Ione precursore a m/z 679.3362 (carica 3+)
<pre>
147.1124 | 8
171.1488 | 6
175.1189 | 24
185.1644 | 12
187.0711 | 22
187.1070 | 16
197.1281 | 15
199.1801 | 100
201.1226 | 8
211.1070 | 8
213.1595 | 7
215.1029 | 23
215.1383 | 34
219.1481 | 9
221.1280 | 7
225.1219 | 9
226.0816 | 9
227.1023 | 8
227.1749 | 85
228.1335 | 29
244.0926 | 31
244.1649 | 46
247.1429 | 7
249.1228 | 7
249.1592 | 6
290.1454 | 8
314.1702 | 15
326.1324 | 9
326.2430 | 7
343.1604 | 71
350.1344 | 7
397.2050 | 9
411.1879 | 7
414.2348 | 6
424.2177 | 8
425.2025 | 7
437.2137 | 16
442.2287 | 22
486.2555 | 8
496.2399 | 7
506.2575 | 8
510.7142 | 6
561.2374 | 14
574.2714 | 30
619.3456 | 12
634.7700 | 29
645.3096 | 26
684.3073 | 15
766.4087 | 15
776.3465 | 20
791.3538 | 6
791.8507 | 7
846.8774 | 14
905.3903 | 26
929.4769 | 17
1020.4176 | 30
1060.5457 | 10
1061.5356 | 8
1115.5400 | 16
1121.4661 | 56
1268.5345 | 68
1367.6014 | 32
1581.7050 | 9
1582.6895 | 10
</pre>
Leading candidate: LLVQDVVFTDEMAHFDR as its M+1 isotope, probability 90%
Modifications: none; Chemical formula: C91H139N23O28S; Theoretical neutral mass: 2033.9881 Da; Matched intensity: 71%; Source protein: Catalase (CAT, P04040)
Fragment assignments:
<pre>
147.1124 | 8 (?)
171.1488 | 6 (?)
175.1189 | 24 (y1+)
185.1644 | 12 (LV-CO internal)
187.0711 | 22 (?)
187.1070 | 16 (DV-CO internal)
197.1281 | 15 (?)
199.1801 | 100 (a2+)
201.1226 | 8 (?)
211.1070 | 8 (?)
213.1595 | 7 (LV internal)
215.1029 | 23 (DV internal)
215.1383 | 34 (?)
219.1481 | 9 (VF-CO internal)
221.1280 | 7 (FT-CO internal)
225.1219 | 9 (?)
226.0816 | 9 (?)
227.1023 | 8 (?)
227.1749 | 85 (b2+)
228.1335 | 29 (VQ internal)
244.0926 | 31 (QD internal)
244.1649 | 46 (?)
247.1429 | 7 (VF internal)
249.1228 | 7 (FT internal)
249.1592 | 6 (?)
290.1454 | 8 (y2+)
314.1702 | 15 (DVV internal)
326.1324 | 9 (?)
326.2430 | 7 (b3+)
343.1604 | 71 (VQD internal)
350.1344 | 7 (?)
397.2050 | 9 (?)
411.1879 | 7 (?)
414.2348 | 6 (?)
424.2177 | 8 (?)
425.2025 | 7 (?)
437.2137 | 16 (y3+)
442.2287 | 22 (VQDV internal)
486.2555 | 8 (?)
496.2399 | 7 (?)
506.2575 | 8 (?)
510.7142 | 6 (y8++)
561.2374 | 14 (y9++)
574.2714 | 30 (y4+)
619.3456 | 12 (?)
634.7700 | 29 (y10++)
645.3096 | 26 (y5+)
684.3073 | 15 (y11++)
766.4087 | 15 (?)
776.3465 | 20 (y6+)
791.3538 | 6 (y13++)
791.8507 | 7 (y13++ isotope)
846.8774 | 14 (?)
905.3903 | 26 (y7+)
929.4769 | 17 (?)
1020.4176 | 30 (y8+)
1060.5457 | 10 (?)
1061.5356 | 8 (?)
1115.5400 | 16 (?)
1121.4661 | 56 (y9+)
1268.5345 | 68 (y10+)
1367.6014 | 32 (y11+)
1581.7050 | 9 (y13+)
1582.6895 | 10 (?)
</pre>

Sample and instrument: Origin (species): Homo sapiens. The fragments were produced by HCD.